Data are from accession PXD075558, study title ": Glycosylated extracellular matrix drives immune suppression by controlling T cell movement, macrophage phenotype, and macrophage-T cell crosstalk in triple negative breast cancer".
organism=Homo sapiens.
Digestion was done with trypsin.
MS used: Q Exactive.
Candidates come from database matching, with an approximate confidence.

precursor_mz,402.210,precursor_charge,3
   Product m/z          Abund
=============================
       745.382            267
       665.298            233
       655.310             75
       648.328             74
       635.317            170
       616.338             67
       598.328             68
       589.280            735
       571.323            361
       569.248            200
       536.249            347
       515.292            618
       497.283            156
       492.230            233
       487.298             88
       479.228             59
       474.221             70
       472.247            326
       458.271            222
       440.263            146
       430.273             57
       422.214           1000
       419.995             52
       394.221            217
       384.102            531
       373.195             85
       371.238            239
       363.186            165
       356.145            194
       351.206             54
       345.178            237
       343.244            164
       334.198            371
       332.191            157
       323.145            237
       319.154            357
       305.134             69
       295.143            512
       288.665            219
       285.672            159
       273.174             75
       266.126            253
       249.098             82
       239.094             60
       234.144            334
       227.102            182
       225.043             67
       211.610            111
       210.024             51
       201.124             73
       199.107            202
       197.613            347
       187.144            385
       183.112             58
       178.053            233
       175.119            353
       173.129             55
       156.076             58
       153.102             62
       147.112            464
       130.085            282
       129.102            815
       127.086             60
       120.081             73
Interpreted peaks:
mz,ion
147.112,y1
234.144,y2
363.186,y3
492.230,y4
589.280,y5
295.143,y5^2
371.238,b3
458.271,b4
515.292,b5
616.338,b6
129.102,y1-H2O
130.085,y1-NH3
345.178,y3-H2O
474.221,y4-H2O
440.263,b4-H2O
497.283,b5-H2O
598.328,b6-H2O
343.244,a3
430.273,a4
487.298,a5
356.145,internal PEE
ID: RTLSGTPEESK
Estimated confidence: confident
Theoretical neutral mass: 1203.6095 Da; Explained intensity: 41%; Cleavages seen: 8 of 10; Taxon: Homo sapiens; Observed mass: 1203.608 Da; Residues the ladder does not order: R1-L3